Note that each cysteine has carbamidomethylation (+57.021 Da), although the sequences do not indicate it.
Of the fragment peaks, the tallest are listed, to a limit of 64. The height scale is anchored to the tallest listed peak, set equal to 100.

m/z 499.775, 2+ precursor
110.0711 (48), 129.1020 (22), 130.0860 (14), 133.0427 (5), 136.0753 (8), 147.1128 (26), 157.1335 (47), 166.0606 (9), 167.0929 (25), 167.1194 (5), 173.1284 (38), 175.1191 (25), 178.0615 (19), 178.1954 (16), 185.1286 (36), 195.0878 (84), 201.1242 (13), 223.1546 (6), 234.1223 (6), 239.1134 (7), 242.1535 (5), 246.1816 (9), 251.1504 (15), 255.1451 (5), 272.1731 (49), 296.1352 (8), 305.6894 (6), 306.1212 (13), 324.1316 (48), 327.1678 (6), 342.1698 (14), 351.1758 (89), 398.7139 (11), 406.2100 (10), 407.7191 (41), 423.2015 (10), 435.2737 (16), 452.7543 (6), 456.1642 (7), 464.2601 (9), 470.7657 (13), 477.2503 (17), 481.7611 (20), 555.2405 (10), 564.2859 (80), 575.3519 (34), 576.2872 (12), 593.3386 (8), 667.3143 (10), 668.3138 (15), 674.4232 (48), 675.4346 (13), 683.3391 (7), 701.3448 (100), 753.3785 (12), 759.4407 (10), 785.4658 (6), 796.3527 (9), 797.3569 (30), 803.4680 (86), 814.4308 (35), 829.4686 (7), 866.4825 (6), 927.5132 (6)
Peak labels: y1 +K at 147.1128, y2 +V at 246.1816, y3 +C at 406.2100, y4 +A at 477.2503, y5 +S at 564.2859, y6 +H at 701.3448, y6(2+) at 351.1758, y7 +I at 814.4308, y7(2+) at 407.7191, y8 +L at 927.5132, y8(2+) at 464.2601, b2 +AL at 185.1286, b4 +IH at 435.2737, b6 +SA at 593.3386, b7 +C at 753.3785, y1-H2O at 129.1020, y1-NH3 at 130.0860, y6-H2O at 683.3391, y6-H2O(2+) at 342.1698, y7-H2O(2+) at 398.7139, b2-H2O at 167.1194, a2 at 157.1335, int. IH-CO at 223.1546, int. IH at 251.1504, int. HSA at 296.1352, immonium H at 110.0711, immonium C(cam) at 133.0427
What it could be: {"ALIHSACVK": "99%"}
Mods: only the fixed ones
Formula: C43H75N13O12S
Bonds covered: 8 of 8
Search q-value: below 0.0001
Source protein: Quinone oxidoreductase (CRYZ, Q08257)
Protein positions: 139-147
Protein's organism: Homo sapiens

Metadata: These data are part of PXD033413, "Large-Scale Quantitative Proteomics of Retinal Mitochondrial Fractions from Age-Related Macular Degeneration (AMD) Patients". Sample: Homo sapiens. Recorded for this sample: material: retinal pigment epithelium, organelle-enriched fraction; clinical group: early AMD (Minnesota Grading System stage 2). Enzyme used for proteolysis: trypsin. The spectra were recorded on Orbitrap Fusion Lumos.